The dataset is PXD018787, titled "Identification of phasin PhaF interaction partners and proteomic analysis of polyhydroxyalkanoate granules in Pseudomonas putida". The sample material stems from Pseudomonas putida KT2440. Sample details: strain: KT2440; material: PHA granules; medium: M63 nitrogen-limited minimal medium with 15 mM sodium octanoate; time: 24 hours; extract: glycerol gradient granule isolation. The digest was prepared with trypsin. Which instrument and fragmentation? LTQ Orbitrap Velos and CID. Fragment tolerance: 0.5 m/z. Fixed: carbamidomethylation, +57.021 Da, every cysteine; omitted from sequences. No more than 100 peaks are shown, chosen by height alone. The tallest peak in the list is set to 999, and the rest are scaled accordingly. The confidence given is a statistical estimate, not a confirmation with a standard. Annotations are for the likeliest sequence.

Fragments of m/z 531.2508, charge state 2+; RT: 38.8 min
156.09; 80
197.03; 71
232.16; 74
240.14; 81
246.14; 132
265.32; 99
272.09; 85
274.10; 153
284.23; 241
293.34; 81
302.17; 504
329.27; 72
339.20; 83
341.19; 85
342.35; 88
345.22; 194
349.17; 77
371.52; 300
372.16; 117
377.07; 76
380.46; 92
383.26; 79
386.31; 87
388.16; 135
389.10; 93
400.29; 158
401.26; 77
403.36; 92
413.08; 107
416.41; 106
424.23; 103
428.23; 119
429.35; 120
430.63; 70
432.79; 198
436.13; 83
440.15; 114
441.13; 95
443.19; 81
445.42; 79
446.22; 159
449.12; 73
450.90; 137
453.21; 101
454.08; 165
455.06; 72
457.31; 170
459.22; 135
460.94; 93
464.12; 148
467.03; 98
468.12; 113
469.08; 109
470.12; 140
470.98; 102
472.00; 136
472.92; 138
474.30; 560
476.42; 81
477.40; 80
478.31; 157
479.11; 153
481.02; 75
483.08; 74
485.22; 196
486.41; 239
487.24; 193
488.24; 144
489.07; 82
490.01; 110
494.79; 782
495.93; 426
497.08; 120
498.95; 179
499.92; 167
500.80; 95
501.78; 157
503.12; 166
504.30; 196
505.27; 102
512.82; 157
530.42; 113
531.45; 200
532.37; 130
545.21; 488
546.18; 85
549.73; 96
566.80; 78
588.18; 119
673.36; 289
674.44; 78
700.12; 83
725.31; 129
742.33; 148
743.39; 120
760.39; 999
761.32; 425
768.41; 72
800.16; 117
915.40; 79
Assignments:
760.39: y7
474.30: y4
302.17: b2
545.21: y5
761.32: y7 isotope
673.36: y6
345.22: y3
274.10: a2
742.33: y7-H2O
246.14: y2
588.18: b5
389.10: b3
546.18: y5 isotope
674.44: y6 isotope
Proposed sequence: DWSQAEVAR - 0.99
Chemical formula: C45H68N14O16
Bond coverage: 6 of 8